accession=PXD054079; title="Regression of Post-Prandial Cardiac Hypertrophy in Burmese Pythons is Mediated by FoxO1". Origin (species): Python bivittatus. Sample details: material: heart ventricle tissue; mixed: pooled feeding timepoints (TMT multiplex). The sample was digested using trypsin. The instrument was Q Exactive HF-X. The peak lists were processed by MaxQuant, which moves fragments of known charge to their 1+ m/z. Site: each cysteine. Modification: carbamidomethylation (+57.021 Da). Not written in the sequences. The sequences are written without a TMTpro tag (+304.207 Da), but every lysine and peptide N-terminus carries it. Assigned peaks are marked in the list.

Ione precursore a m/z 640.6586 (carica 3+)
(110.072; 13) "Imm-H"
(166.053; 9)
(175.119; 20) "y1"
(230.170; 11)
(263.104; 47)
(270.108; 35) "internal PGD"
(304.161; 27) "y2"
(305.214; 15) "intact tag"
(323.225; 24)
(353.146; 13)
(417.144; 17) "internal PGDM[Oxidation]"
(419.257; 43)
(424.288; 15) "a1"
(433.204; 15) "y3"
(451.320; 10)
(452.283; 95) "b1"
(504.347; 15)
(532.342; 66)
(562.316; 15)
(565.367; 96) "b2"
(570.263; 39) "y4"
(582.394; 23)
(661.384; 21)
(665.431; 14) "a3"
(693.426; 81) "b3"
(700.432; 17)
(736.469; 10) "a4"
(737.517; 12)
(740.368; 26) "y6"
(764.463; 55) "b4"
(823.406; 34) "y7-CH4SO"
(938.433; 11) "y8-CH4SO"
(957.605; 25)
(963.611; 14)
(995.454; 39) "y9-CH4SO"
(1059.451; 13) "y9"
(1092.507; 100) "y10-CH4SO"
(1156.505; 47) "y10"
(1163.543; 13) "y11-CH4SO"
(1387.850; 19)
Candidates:
- FLQAPGDM[Oxidation]VAHEER (probable, 85%)
- FLQAP[Oxidation]GDMVAHEER (unlikely, 15%)
The doubt is over which residue is modified.
Elemental formula: C77[13C]7H131N21[15N]2O26S
Theoretical neutral mass: 1918.9532 Da
Mass error: +0.4 ppm
Backbone bonds with an ion: 10 of 13
Source protein: Myopalladin (MYPN, A0A9F5MU78)
Protein positions: 1117-1130
Neutral mass: 1918.954 Da
Termini: one end was not made by the enzyme